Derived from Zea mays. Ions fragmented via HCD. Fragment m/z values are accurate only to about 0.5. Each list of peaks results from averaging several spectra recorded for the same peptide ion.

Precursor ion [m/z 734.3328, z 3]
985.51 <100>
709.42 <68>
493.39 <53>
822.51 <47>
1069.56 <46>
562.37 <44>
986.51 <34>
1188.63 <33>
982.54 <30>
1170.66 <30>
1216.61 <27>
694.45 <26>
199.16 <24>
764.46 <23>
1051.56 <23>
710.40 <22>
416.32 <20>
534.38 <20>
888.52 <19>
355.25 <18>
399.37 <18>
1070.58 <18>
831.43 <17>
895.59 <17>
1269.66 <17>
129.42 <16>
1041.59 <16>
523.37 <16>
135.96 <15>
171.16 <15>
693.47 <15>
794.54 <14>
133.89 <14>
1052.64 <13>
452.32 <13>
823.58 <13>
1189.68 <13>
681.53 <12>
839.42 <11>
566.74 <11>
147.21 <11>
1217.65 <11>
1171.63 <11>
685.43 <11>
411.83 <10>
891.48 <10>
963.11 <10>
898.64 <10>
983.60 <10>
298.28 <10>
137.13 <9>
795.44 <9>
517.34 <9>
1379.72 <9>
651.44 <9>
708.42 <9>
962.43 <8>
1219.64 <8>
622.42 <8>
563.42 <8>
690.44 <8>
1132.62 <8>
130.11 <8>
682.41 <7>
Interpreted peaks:
147.21 y1 +K
534.38 y5
694.45 y6 +C(cam)
831.43 y7 +H
416.32 y7++
888.52 y8 +G
985.51 y9 +P
493.39 y9++
1132.62 y10 +F
566.74 y10++
1219.64 y11 +S
1379.72 y12 +C(cam)
690.44 y12++
399.37 b4
562.37 b5 +Y
709.42 b6 +F
355.25 b6++
822.51 b7 +I
411.83 b7++
982.54 b8 +C(cam)
1069.56 b9 +S
1216.61 b10 +F
898.64 b15++
962.43 b17++ +AG
130.11 y1-NH3
517.34 y5-NH3
1051.56 b9-H2O
794.54 a7
563.42 b5 isotope
710.40 b6 isotope
823.58 b7 isotope
983.60 b8 isotope
986.51 y9 isotope
1052.64 b9-H2O isotope
1070.58 b9 isotope
1217.65 b10 isotope
Putative peptide: RGANYFIC(cam)SFPGHC(cam)QAGMK
Posterior probability: 0.99
Could also be: none
Calculated monoisotopic mass: 2199.9765 Da